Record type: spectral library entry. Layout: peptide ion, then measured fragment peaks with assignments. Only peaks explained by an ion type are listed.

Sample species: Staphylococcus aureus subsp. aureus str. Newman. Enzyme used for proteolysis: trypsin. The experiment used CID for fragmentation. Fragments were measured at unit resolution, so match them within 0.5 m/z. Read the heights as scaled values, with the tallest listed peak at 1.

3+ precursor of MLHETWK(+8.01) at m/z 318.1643
411.24, 1.00 "y6²⁺"
354.69, 0.07 "y5²⁺"
571.40, 0.03 "y4"
217.09, 0.02 "a2"
Confidence in the match: 90%